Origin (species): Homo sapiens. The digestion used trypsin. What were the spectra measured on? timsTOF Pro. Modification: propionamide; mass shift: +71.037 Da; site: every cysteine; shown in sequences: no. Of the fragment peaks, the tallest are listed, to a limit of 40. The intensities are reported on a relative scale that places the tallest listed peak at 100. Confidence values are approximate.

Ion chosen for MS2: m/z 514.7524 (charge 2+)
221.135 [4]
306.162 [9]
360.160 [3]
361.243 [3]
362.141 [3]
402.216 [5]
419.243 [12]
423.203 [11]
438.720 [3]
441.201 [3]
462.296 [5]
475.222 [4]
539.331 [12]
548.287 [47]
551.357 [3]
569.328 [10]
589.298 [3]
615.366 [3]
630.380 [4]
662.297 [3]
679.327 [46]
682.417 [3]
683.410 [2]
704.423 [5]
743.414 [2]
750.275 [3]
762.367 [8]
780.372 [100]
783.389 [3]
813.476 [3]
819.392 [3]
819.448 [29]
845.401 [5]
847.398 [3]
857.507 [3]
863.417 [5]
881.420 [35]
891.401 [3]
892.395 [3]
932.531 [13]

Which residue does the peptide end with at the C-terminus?
The residue is arginine (R).

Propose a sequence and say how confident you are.
FTTMELMR (prob. 99%)

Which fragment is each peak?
{"y2": 306.162, "internal TME": 362.141, "y3-NH3": 402.216, "y3": 419.243, "internal TMEL": 475.222, "y4": 548.287, "y5-NH3": 662.297, "y5": 679.327, "y6-H2O": 762.367, "y6": 780.372, "y7-H2O": 863.417, "y7": 881.420}

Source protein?
26S proteasome non-ATPase regulatory subunit 12 (PSMD12, O00232), residues 309 to 316.

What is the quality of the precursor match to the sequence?
Calc. m/z 514.7488, error +7.0 ppm.

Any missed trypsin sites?
None present.

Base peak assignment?
m/z 780.372 is labelled y6, which refers to the last 6 residues (TMELMR), charge 1+.